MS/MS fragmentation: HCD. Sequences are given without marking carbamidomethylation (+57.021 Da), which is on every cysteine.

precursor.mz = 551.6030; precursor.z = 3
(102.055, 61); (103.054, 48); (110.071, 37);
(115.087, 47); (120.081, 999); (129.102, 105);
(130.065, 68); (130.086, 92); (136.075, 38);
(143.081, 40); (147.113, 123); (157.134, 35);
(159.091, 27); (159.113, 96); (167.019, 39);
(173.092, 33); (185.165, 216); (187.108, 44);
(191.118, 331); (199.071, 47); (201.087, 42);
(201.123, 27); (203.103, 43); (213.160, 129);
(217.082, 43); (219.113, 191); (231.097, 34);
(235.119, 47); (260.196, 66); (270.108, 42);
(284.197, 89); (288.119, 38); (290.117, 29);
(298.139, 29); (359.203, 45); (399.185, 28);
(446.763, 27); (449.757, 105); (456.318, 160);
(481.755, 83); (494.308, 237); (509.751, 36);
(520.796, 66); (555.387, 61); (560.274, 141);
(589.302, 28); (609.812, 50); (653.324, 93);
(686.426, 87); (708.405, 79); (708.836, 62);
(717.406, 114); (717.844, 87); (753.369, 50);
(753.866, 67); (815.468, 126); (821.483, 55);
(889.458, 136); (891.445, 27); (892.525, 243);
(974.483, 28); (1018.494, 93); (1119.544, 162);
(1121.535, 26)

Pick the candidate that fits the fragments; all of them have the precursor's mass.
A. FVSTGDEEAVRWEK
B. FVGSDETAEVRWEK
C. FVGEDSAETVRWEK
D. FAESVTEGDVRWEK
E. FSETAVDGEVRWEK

D

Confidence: high
What each peak is: 120.081 (immonium F); 191.118 (a_2); 219.113 (b_2); 1119.544 (y_9); 560.274 (y_9^2); 889.458 (y_7); 147.113 (y_1); 717.406 (y_5); 129.102 (y_1-H2O); 159.113 (SV-CO internal); 1018.494 (y_8); 653.324 (y_11^2); 130.086 (y_1-NH3); 717.844 (y_12^2); 753.866 (y_13^2 13C); 708.836 (y_12-H2O^2); 102.055 (immonium E); 753.369 (y_13^2); 609.812 (y_10^2); 199.071 (ES-H2O internal); 359.203 (y_5^2); 187.108 (SV internal); 203.103 (TE-CO internal); 217.082 (ES internal); 270.108 (AES-H2O internal); 201.087 (AE internal); 288.119 (AES internal); 509.751 (y_8^2); 231.097 (TE internal); 173.092 (AE-CO internal); 201.123 (VT internal); 159.091 (immonium W)